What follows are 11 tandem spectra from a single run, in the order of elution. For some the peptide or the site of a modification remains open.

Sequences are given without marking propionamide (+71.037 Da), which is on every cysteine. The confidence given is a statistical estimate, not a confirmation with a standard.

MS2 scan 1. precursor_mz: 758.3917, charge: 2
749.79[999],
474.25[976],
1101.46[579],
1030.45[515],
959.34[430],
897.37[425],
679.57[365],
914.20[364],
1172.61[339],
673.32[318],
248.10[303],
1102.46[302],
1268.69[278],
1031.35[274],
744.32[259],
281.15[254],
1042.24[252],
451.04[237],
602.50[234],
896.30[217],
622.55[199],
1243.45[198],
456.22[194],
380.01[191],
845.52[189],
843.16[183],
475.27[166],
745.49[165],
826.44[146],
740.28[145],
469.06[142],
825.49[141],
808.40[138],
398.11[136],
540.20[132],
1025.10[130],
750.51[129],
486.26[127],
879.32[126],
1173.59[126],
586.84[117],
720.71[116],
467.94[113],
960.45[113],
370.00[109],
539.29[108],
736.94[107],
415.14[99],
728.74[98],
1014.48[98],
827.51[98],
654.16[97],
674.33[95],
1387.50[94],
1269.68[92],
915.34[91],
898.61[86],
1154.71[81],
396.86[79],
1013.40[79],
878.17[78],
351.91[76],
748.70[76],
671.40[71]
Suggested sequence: SANAAAANTAAKPETK
Reliability: 99%
Other possibilities: nothing close
PTMs: none
Precursor error: -0.0 ppm
Protein match: Cell division protein FtsZ (ftsZ, A0A2A5T9U2)
Precursor neutral mass: 1514.769 Da
Ions assigned: 248.10 y2 | 396.86 b5-18 | 398.11 b5-17 | 415.14 b5 | 456.22 y4-18 | 469.06 b6-17 | 474.25 y4 | 475.27 y4 13C | 486.26 b6 | 539.29 b7-18 | 540.20 b7-17 | 586.84 y12^2+ | 602.50 y5 | 622.55 y13^2+ | 654.16 b8-17 | 671.40 b8 | 673.32 y6 | 674.33 y6 13C | 679.57 y14^2+ | 744.32 y7 | 749.79 parent-18^2+ | 843.16 b10 | 845.52 y8 | 896.30 b11-18 | 897.37 b11-17 | 914.20 b11 | 915.34 b11 13C | 959.34 y9 | 960.45 y9 13C | 1013.40 y10-17 | 1030.45 y10 | 1031.35 y10 13C | 1101.46 y11 | 1102.46 y11 13C | 1172.61 y12 | 1173.59 y12 13C | 1243.45 y13 | 1268.69 b14 | 1269.68 b14 13C

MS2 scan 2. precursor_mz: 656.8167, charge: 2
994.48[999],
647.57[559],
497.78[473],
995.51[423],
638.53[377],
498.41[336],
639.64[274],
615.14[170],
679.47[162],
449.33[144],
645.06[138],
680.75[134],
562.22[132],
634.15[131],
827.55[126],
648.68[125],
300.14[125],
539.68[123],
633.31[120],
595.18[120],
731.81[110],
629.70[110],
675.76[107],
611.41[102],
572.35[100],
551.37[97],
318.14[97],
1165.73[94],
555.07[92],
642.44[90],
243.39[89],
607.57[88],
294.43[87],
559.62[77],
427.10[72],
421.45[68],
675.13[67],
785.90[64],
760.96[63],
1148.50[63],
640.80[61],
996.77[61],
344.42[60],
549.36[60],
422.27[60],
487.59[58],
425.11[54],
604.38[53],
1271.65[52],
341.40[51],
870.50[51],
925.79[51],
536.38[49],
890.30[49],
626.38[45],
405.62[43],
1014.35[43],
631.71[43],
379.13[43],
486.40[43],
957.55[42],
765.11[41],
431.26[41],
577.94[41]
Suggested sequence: STEPAFQEQFK isolated at M+1
Reliability: 99%
Other possibilities: nothing close
PTMs: none
Protein match: Ion-translocating oxidoreductase complex subunit G (rnfG, A0A4P9C5Q7)
Precursor neutral mass: 1311.619 Da (M+1 peak)
Ions assigned: 294.43 y2 | 300.14 b3-18 | 318.14 b3 | 449.33 y7^2+ | 486.40 b5 | 497.78 y8^2+ | 551.37 y4 | 562.22 y9^2+ | 633.31 b6 | 647.57 parent-18^2+ | 679.47 y5 | 890.30 b8 | 994.48 y8 | 995.51 y8 13C | 1148.50 b10-17 | 1165.73 b10

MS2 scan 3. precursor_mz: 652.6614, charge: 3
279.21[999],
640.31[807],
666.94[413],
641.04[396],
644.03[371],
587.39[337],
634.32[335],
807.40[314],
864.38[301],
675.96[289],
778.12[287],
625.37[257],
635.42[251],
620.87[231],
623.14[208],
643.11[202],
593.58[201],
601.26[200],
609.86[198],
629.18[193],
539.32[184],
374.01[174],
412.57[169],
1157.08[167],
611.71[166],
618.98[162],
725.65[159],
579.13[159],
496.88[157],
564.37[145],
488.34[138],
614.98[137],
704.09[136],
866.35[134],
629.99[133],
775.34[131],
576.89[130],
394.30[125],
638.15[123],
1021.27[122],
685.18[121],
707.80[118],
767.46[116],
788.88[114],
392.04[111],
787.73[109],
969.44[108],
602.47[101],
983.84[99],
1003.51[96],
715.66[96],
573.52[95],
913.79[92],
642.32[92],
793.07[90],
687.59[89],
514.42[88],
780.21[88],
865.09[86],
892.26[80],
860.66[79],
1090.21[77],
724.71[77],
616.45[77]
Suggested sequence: QVLGDHVEQAGSFVSPER isolated at M+1
Reliability: 25%
Other possibilities: Q(deam)VLGDHVEQAGSFVSPER, 5%; another sequence or form, 70%
Either deamidation, or the instrument picked a heavier isotope.
Precursor neutral mass: 1954.962 Da (M+1 peak)
Ions assigned, taking the likeliest candidate: 488.34 y4 | 539.32 y10^2+ or b10^2+ | 576.89 y16^3+ | 587.39 y5 | 609.86 y17^3+ | 675.96 b13-18^2+ | 685.18 b13^2+ | 778.12 b15^2+ | 864.38 y16^2+

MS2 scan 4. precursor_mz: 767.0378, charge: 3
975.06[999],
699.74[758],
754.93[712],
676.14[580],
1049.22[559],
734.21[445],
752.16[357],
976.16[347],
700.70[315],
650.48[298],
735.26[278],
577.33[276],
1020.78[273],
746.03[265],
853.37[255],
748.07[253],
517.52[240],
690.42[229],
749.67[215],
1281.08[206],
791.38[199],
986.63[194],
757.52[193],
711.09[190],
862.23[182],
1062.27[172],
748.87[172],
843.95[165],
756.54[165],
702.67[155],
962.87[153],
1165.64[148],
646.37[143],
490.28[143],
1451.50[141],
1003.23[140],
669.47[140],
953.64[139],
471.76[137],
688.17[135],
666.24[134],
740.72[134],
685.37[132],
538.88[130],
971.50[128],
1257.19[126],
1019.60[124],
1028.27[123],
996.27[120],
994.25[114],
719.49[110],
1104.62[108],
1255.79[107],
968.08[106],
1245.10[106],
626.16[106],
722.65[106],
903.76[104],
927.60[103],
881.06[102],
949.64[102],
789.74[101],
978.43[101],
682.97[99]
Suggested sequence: LSKNQYN(deam)GIDTDASTISDDLK
Reliability: 50%
Other possibilities: LSKN(deam)QYNGIDTDASTISDDLK, 20%; LSKNQ(deam)YNGIDTDASTISDDLK, 15%; another sequence or form, 15%
Same sequence; the site is what is uncertain.
Protein match: dTDP-glucose 4,6-dehydratase (rfbB, A0A4P9C7T4)
Precursor neutral mass: 2298.092 Da
Ions assigned, taking the likeliest candidate: 490.28 y4 | 577.33 y5 | 676.14 b12^2+ | 690.42 y6 | 734.21 b6 | 735.26 b6 13C | 746.03 b14-18^2+ | 754.93 b14^2+ | 791.38 y7 | 862.23 b16^2+ | 949.64 y9 | 962.87 b18^2+ | 1019.60 b9 | 1020.78 b19^2+ | 1165.64 y11

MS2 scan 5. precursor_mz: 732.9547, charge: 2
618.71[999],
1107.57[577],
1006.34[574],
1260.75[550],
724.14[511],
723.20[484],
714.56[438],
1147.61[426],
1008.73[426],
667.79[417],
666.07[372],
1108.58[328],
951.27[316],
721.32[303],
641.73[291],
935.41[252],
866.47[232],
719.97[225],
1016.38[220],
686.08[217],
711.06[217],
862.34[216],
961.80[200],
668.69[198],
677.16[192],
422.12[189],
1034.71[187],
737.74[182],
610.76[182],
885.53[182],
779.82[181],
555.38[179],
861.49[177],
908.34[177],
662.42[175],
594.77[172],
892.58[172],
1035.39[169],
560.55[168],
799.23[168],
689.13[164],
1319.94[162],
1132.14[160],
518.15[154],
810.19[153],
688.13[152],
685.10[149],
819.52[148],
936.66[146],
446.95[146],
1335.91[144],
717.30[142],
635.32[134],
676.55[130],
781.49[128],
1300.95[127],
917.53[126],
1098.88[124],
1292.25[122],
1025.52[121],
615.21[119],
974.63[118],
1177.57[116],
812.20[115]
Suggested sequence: LDKTNIIHVIIGK isolated at M+1
Reliability: 99%
Other possibilities: nothing close
PTMs: none
Protein match: Large ribosomal subunit protein uL1 (rplA, A0A4P9CC81)
Precursor neutral mass: 1463.895 Da (M+1 peak)
Ions assigned: 446.95 y8^2+ | 618.71 y11^2+ | 666.07 y6 | 685.10 b6 | 723.20 parent-18^2+ | 724.14 parent-17^2+ | 892.58 y8 | 917.53 b8-18 | 935.41 b8 | 1006.34 y9 | 1107.57 y10 | 1108.58 y10 13C | 1147.61 b10 | 1260.75 b11

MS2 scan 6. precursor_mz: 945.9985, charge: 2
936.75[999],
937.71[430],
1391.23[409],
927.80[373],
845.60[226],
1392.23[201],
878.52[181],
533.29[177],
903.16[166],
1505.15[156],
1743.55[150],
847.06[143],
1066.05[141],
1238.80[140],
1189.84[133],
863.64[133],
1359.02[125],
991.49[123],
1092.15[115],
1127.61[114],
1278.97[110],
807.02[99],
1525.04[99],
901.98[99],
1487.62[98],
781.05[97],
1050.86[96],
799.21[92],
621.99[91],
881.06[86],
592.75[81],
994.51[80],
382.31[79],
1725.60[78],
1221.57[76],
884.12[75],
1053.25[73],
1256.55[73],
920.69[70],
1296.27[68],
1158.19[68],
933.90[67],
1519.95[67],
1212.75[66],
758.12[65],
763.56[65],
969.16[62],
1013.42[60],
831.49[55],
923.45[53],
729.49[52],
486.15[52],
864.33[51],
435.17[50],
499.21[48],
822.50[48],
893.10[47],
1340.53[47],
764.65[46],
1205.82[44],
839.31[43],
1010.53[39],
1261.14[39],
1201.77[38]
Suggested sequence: EAGKIGELTLDETPAAFK isolated at M+1
Reliability: 99%
Other possibilities: nothing close
PTMs: none
Protein match: V-type ATP synthase subunit E (CPZ25_003365, A0A4P9C4W3)
Precursor neutral mass: 1889.982 Da (M+1 peak)
Ions assigned: 499.21 b5 | 533.29 y5 | 845.60 y16^2+ | 878.52 y8 | 881.06 y17^2+ | 936.75 parent-18^2+ | 991.49 y9 | 994.51 b10-18 | 1127.61 b11 | 1205.82 y11 | 1238.80 b12-18 | 1256.55 b12 | 1340.53 b13-17 | 1487.62 y14-17

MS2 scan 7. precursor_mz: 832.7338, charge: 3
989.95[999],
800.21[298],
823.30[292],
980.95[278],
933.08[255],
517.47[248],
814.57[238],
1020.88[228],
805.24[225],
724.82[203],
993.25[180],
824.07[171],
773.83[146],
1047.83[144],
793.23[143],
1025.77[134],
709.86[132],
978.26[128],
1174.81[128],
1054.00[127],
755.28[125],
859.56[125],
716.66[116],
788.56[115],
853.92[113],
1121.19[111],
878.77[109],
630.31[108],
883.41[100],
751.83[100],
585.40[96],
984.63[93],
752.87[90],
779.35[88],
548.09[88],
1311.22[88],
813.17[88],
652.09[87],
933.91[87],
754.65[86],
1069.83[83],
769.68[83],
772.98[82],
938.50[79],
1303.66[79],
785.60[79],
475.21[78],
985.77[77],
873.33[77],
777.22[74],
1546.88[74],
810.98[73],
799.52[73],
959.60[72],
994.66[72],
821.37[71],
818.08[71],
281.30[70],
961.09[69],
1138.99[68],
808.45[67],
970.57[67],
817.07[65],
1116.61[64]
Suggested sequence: TPAAPEPEAEAPQGAEDGFIPAAMK isolated at M+1
Reliability: 90%
Other possibilities: nothing close
PTMs: none
Protein match: FAD-binding protein (CPZ25_014275, A0A4P9CA20)
Precursor neutral mass: 2495.180 Da (M+1 peak)
Ions assigned: 475.21 y9^2+ | 630.31 y6 | 716.66 y14^2+ | 751.83 y15^2+ | 773.83 b16^2+ | 777.22 y7 | 793.23 b8 | 980.95 b20-18^2+ | 989.95 b20^2+ | 993.25 b10 | 1174.81 b24^2+

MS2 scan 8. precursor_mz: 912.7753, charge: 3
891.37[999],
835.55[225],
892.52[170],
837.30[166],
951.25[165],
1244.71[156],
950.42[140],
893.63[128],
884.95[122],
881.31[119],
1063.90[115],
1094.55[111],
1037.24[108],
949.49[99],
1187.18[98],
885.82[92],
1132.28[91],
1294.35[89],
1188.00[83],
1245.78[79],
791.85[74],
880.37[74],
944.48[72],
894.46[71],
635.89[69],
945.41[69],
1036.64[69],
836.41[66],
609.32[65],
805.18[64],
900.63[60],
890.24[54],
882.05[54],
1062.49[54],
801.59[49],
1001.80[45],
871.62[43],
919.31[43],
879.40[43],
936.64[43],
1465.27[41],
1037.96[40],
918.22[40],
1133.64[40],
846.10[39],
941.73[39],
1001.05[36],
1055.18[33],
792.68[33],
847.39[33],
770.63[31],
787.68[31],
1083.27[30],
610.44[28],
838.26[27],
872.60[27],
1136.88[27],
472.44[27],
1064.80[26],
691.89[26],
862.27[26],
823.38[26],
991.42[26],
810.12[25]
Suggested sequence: M(ox)VDWDAIQAFRDHALNPEHPVTR isolated at M+2
Reliability: 98%
Other possibilities: nothing close
PTMs: oxidation on M1
Protein match: Pyruvate:ferredoxin oxidoreductase (nifJ, A0A4P9C5U9)
Precursor neutral mass: 2735.304 Da (M+2 peak)
Ions assigned: 472.44 y4 | 609.32 y5 | 610.44 y5 13C | 635.89 y11^2+ | 801.59 b13^2+ | 835.55 y7 | 836.41 y7 13C | 837.30 b14^2+ | 847.39 b7 | 880.37 y15^2+ | 944.48 y16^2+ | 949.49 y8 | 950.42 b16^2+ | 1001.05 y17^2+ | 1036.64 y18^2+ | 1062.49 y9 | 1063.90 b18^2+ | 1094.55 y19^2+ | 1132.28 b19^2+ | 1133.64 y10 | 1187.18 y20^2+ | 1244.71 y21^2+ | 1294.35 y22^2+

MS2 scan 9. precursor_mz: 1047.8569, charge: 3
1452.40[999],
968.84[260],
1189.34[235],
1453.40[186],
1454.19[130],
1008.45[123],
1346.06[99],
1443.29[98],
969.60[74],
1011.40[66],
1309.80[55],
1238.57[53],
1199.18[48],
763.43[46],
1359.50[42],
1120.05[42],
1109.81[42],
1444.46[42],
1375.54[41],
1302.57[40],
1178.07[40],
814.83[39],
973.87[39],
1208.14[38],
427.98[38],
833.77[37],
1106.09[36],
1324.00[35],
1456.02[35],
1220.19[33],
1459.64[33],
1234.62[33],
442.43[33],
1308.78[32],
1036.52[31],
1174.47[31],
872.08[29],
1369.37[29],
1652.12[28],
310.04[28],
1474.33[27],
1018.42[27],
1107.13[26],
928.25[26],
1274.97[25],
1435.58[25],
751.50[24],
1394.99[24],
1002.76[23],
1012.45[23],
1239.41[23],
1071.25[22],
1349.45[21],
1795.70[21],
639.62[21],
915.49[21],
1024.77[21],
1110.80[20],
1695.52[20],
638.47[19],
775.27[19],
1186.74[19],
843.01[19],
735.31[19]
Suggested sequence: VHPDNTVFTYQGDGDLASIGTAEIIHAAAR isolated at M+2
Reliability: 90%
Other possibilities: nothing close
PTMs: none
Protein match: 2-oxoglutarate oxidoreductase (CPZ25_019425, A0A4V1GMI4)
Precursor neutral mass: 3140.549 Da (M+2 peak)
Ions assigned: 638.47 y6 | 751.50 y7 | 763.43 b7 | 833.77 y17^2+ | 968.84 y28^3+ | 1008.45 y29-18^3+ | 1011.40 b9 | 1012.45 b9 13C | 1109.81 y11 | 1110.80 y11 13C | 1174.47 b10 | 1189.34 y23^2+ | 1238.57 y24^2+ | 1302.57 b11 | 1309.80 y13 | 1346.06 y26^2+ | 1359.50 b12 | 1443.29 y28-18^2+ | 1452.40 y28^2+

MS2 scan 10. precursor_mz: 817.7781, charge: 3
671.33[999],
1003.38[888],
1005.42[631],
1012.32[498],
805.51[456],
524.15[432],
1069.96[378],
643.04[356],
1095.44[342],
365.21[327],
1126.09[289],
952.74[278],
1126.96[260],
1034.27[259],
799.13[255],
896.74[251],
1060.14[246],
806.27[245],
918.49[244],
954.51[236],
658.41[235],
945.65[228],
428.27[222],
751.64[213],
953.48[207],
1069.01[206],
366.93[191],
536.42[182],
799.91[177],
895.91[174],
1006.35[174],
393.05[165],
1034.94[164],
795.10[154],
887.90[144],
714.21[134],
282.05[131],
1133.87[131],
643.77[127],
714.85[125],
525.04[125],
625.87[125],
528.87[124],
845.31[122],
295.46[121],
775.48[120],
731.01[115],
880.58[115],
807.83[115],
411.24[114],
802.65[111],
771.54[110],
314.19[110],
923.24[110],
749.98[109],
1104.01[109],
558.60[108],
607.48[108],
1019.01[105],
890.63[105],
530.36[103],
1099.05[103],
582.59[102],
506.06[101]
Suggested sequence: QALAYITKDDVVKSLFDDIAPK isolated at M+1
Reliability: 98%
Other possibilities: nothing close
PTMs: none
Protein match: Large ribosomal subunit protein bL17 (rplQ, A0A4P9C891)
Precursor neutral mass: 2450.312 Da (M+1 peak)
Ions assigned: 411.24 y4-17 | 428.27 y4 | 530.36 b5-17 | 658.41 y6 | 805.51 y7 | 845.31 y15^2+ | 895.91 y16^2+ | 918.49 y8 | 952.74 y17^2+ | 954.51 b17^2+ | 1005.42 y9 | 1006.35 y9 13C | 1012.32 b18^2+ | 1034.27 y18^2+ | 1069.96 y19^2+ | 1104.01 b20^2+ | 1126.09 y20^2+

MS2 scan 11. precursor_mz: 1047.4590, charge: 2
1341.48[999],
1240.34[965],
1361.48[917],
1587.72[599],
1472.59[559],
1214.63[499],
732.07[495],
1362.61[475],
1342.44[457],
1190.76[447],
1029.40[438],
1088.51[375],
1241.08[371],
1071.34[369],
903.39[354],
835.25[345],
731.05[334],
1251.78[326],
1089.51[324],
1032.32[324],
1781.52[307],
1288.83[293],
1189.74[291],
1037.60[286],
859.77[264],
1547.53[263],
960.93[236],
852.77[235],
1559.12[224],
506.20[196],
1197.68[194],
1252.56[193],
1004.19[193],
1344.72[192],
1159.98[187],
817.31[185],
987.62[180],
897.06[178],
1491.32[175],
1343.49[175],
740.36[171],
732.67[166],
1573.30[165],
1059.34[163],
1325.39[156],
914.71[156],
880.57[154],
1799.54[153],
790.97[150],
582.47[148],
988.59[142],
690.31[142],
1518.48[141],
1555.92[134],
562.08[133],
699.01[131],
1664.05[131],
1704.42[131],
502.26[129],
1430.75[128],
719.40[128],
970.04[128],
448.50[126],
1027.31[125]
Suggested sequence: YGTALDMTPDDMFDMIEK isolated at M+1
Reliability: 80%
Other possibilities: another sequence or form, 20%
Precursor neutral mass: 2092.903 Da (M+1 peak)
Ions assigned: 502.26 y4-18 | 506.20 b5 | 835.25 b8-18 | 1240.34 y10 | 1341.48 y11 | 1342.44 y11 13C | 1472.59 y12 | 1587.72 y13 | 1704.42 b15

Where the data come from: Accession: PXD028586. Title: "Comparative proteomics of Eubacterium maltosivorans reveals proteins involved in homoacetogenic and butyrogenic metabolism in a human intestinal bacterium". Sample origin: Eubacterium maltosivorans. Cells harvested at late exponential phase; in-stage-tip preparation with DTT reduction, acrylamide alkylation, on-tip trypsin digestion on C18 membranes; nanoLC-MS/MS on an LTQ-Orbitrap XL. Sample conditions: material: cells; time: late exponential phase. The proteins were cleaved with trypsin. Peptides were fragmented with CID. MS2 resolution: low (0.5 m/z tolerance).